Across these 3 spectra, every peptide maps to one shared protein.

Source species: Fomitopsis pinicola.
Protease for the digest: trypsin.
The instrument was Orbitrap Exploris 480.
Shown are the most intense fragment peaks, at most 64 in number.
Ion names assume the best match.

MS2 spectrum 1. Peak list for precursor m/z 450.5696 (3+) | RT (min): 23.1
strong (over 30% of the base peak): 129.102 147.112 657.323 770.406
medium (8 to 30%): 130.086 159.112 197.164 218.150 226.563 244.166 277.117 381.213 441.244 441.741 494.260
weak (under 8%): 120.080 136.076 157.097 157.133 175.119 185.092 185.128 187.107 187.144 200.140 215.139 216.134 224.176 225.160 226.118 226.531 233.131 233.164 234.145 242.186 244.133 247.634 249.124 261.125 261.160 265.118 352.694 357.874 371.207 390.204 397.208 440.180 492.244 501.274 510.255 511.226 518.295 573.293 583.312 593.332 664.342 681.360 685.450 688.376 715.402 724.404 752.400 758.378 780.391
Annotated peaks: 147.112 (y1 +K); 234.145 (y2 +S); 397.208 (y3 +Y); 494.260 (y4 +P); 247.634 (y4(2+)); 593.332 (y5 +V); 583.312 (y10(2+)); 185.092 (b2 +SP); 129.102 (y1-H2O); 130.086 (y1-NH3); 216.134 (y2-H2O); 157.097 (a2); 244.133 (a3); 136.076 (immonium Y)
Matches:
1) SPSEDKIVPYSK (0.99)

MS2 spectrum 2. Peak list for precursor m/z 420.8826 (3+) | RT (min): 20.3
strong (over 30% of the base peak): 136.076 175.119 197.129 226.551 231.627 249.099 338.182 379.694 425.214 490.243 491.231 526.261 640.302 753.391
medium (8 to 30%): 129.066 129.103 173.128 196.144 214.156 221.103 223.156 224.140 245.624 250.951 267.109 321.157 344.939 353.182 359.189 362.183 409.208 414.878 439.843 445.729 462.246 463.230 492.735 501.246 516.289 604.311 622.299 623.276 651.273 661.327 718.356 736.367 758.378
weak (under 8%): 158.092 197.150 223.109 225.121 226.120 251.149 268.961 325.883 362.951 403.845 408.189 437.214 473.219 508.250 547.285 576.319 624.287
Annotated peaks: 175.119 (y1 +R); 338.182 (y2 +Y); 425.214 (y3 +S); 526.261 (y4 +T); 640.302 (y5 +N); 753.391 (y6 +L); 445.729 (y7(2+) +H); 508.250 (b4); 158.092 (y1-NH3); 321.157 (y2-NH3); 408.189 (y3-NH3); 622.299 (y5-H2O); 623.276 (y5-NH3); 736.367 (y6-NH3); 437.214 (y7-NH3(2+)); 501.246 (y8-H2O(2+)); 224.140 (b2-H2O); 225.121 (b2-NH3); 353.182 (b3-H2O); 490.243 (b4-H2O); 245.624 (b4-H2O(2+)); 604.311 (b5-NH3); 718.356 (b6-NH3); 359.189 (b6-H2O(2+)); 214.156 (a2); 414.878 (precursor-H2O(3+)); 223.156 (HL-CO internal); 249.099 (EH-H2O internal); 251.149 (HL internal); 267.109 (EH internal); 136.076 (immonium Y)
Matches:
1) QIEHLNTSYR (0.99)

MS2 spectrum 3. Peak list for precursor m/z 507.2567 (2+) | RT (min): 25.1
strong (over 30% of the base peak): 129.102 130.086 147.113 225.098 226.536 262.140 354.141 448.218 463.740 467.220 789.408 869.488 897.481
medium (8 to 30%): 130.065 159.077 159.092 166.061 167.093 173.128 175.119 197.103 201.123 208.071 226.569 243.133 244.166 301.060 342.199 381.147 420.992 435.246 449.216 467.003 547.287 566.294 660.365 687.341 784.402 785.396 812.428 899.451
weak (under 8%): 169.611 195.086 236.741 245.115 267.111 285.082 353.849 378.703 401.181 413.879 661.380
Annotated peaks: 147.113 (y1 +K); 262.140 (y2 +D); 448.218 (y3 +W); 547.287 (y4 +V); 660.365 (y5 +L); 789.408 (y6 +E); 463.740 (y7(2+) +H); 225.098 (b2 +SH); 354.141 (b3 +E); 467.220 (b4 +L); 566.294 (b5 +V); 129.102 (y1-H2O); 130.086 (y1-NH3); 245.115 (y2-NH3); 449.216 (b4-H2O); 197.103 (a2); 243.133 (EL internal); 267.111 (HE internal); 401.181 (VWD internal); 159.092 (immonium W)
Matches:
1) SHELVWDK (0.99)
Probable second peptide in the scan: LSSNREPLP, 2+, precursor 506.77. Ions: 201.123 (b2); 687.341 (b6); 812.428 (y7); 897.481 (b8); 899.451 (y8)

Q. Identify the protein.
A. UTP--glucose-1-phosphate uridylyltransferase (FOMPIDRAFT_1160135, S8EHB2, Fomitopsis schrenkii).

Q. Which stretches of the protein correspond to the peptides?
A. SHELVWDK (78-85), SPSEDKIVPYSK (88-99), QIEHLNTSYR (148-157).

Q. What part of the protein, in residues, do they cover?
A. 30/504 residues (6%).